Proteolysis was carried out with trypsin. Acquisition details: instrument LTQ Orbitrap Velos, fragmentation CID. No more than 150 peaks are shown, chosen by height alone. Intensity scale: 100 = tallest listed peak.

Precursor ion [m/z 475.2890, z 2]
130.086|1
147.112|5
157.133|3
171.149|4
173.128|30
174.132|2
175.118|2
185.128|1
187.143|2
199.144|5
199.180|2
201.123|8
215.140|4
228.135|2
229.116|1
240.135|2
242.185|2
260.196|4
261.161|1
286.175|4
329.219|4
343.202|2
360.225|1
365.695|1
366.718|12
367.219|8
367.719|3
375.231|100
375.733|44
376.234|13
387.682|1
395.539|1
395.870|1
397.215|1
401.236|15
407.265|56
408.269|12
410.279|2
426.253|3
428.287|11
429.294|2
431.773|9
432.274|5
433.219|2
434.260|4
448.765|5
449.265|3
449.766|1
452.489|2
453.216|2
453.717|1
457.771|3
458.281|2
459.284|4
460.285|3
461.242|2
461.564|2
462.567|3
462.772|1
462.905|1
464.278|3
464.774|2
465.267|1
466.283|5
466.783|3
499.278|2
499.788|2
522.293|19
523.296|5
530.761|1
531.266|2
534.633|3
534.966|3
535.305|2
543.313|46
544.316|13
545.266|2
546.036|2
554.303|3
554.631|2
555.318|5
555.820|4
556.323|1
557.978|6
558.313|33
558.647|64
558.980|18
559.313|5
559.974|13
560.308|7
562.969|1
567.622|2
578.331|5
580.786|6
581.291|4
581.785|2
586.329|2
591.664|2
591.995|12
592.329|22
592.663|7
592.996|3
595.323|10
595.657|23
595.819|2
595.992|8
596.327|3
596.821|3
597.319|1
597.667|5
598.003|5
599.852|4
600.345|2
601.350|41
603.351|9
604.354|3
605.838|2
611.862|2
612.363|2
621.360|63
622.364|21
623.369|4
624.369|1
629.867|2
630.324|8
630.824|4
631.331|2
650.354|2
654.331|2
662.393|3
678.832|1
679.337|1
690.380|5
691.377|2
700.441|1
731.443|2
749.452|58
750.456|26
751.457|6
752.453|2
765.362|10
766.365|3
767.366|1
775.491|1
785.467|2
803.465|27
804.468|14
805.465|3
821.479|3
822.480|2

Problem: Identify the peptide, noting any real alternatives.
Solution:
1) SLKVDFLK, probability 99%

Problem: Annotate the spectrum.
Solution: 147.112 y1, 260.196 y2, 407.265 y3, 522.293 y4, 621.360 y5, 749.452 y6, 375.231 y6++, 431.773 y7++, 201.123 b2, 329.219 b3, 428.287 b4, 543.313 b5, 690.380 b6, 803.465 b7, 130.086 y1-NH3, 242.185 y2-H2O, 603.351 y5-H2O, 731.443 y6-H2O, 366.718 y6-NH3++, 410.279 b4-H2O, 173.128 a2, 466.283 p-H2O++, 261.161 int FL, 174.132 a2 M+1, 367.219 y6-NH3++ M+1, 367.719 y6-NH3++ M+2, 375.733 y6++ M+1, 376.234 y6++ M+2, 408.269 y3 M+1, 429.294 b4 M+1, 432.274 y7++ M+1, 466.783 p-H2O++ M+1, 523.296 y4 M+1, 544.316 b5 M+1, 604.354 y5-H2O M+1, 622.364 y5 M+1, 623.369 y5 M+2, 624.369 y5 M+3, 750.456 y6 M+1, 751.457 y6 M+2, 804.468 b7 M+1, 805.465 b7 M+2